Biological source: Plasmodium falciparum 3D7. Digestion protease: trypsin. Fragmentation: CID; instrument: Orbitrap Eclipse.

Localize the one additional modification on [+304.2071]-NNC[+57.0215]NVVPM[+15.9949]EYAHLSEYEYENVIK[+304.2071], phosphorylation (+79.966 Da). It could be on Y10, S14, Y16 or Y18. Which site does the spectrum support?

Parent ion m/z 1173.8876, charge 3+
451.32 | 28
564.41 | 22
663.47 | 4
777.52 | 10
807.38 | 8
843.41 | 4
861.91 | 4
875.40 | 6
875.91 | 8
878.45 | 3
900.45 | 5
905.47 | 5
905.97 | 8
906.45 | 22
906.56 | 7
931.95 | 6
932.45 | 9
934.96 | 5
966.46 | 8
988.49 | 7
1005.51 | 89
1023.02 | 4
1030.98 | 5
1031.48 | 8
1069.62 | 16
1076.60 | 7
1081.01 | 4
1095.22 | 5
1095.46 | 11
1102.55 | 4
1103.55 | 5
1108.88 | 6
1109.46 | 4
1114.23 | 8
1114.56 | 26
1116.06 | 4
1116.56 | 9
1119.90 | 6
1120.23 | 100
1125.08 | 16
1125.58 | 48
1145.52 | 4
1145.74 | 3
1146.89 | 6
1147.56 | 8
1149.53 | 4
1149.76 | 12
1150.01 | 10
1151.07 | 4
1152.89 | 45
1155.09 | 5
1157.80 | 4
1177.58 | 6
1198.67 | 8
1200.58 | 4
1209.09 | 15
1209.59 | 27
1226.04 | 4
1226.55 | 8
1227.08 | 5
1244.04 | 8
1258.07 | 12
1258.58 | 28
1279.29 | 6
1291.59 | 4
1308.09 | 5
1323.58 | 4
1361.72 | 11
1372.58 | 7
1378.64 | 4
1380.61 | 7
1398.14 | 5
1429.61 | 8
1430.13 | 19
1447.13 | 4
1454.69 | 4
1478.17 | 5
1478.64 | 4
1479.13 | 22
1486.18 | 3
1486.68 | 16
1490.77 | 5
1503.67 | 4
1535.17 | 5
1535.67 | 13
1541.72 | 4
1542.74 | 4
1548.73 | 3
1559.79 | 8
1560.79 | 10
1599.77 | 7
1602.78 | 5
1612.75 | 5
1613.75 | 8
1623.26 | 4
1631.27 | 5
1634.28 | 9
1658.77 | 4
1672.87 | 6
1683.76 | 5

The modification is located at S14, i.e. [+304.2071]-NNC[+57.0215]NVVPM[+15.9949]EYAHLS[+79.9663]EYEYENVIK[+304.2071]. Fits S14, not Y16: y8 at 1361.72 and y9 at 1490.77. Putting the modification on S14 matches b12^2 at 875.40, b13^2 at 931.95 and b11 at 1612.75; putting it on Y10 does not. Checked against y6 at 1069.62, y7 at 1198.67 and y8 at 1361.72: S14 fits, no fit for Y18.

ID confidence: 0.99
Labelled peaks: 451.32 (y1); 564.41 (y2); 663.47 (y3); 777.52 (y4); 807.38 (b4); 875.40 (b12^2); 875.91 (b12^2 isotope); 878.45 (a5); 905.47 (y12-H3PO4^2); 905.97 (y12-H3PO4^2 isotope); 906.45 (b5); 906.56 (y5); 931.95 (b13^2); 932.45 (b13^2 isotope); 966.46 (b14-H3PO4^2); 988.49 (b6-NH3); 1005.51 (b6); 1030.98 (b15-H3PO4^2); 1031.48 (b15-H3PO4^2 isotope); 1069.62 (y6); 1102.55 (b7); 1103.55 (b7 isotope); 1198.67 (y7); 1209.09 (y17-H3PO4^2); 1209.59 (y17-H3PO4^2 isotope); 1258.07 (y17^2); 1258.58 (y17^2 isotope); 1361.72 (y8); 1378.64 (b9); 1478.64 (b21^2); 1486.18 (b22-H3PO4^2); 1490.77 (y9); 1535.17 (b22^2); 1535.67 (b22^2 isotope); 1541.72 (b10); 1559.79 (y10-H3PO4); 1560.79 (y10-H3PO4 isotope); 1612.75 (b11); 1613.75 (b11 isotope); 1672.87 (y11-H3PO4)